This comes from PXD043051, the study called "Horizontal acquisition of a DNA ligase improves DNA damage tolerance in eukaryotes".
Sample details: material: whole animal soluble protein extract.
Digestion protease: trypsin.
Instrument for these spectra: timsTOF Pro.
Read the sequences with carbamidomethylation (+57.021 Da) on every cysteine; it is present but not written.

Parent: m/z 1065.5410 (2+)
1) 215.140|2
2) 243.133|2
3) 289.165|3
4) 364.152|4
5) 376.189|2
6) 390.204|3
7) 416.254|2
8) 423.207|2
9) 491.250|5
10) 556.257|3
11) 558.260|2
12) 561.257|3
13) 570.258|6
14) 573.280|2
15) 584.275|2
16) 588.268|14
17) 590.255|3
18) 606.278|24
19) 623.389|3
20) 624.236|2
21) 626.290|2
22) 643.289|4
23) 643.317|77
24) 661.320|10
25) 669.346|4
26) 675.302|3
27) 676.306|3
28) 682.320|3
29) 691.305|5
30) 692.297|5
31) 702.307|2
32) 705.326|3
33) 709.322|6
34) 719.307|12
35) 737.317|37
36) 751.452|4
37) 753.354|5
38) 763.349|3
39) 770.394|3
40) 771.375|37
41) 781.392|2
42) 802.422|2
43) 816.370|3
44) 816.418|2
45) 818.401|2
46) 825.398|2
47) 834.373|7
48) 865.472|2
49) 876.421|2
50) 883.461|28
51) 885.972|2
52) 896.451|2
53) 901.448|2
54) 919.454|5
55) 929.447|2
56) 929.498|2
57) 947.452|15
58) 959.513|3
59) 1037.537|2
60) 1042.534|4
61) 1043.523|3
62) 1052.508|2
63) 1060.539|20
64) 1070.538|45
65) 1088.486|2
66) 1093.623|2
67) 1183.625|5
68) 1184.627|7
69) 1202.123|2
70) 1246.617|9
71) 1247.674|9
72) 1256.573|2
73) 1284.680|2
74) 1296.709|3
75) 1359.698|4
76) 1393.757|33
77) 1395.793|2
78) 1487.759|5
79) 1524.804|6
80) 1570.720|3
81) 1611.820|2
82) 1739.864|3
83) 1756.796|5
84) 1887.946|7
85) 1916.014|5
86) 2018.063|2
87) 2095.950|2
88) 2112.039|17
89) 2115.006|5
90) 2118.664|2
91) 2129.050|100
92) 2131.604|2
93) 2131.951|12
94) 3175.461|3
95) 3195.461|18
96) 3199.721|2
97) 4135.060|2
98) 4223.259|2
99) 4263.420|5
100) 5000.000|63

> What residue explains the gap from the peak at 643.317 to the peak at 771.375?
The gap comes to 128.058. The residue that fits is glutamine (Q), residue mass 128.059.

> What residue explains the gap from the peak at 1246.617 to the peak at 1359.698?
It works out to 113.081, which fits leucine or isoleucine (L/I) (residue mass 113.084).

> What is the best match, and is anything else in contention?
ELFTEMPVIWLQPEQNR [0.99]

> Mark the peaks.
y2 = 289.165 | y5 = 643.317 | y6 = 771.375 | y8 = 1070.538 | y9 = 1183.625 | y15 = 1887.946 | b2 = 243.133 | b3 = 390.204 | b4 = 491.250 | b8 = 947.452 | b9 = 1060.539 | b10 = 1246.617 | b11 = 1359.698 | b12 = 1487.759 | y5-NH3 = 626.290 | b8-H2O = 929.447 | b9-H2O = 1042.534 | a2 = 215.140 | a8 = 919.454

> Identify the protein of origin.
Uncharacterized protein (EDS130_LOCUS5583, A0A813TZV2, Adineta ricciae), residues 613 to 629 (shared; other genes: 1).

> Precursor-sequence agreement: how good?
The theoretical value, m/z 1065.5381, yields a relative error of +2.8 ppm.

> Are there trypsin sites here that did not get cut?
There are none.

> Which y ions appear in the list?
y2, y5, y6, y8, y9 and y15.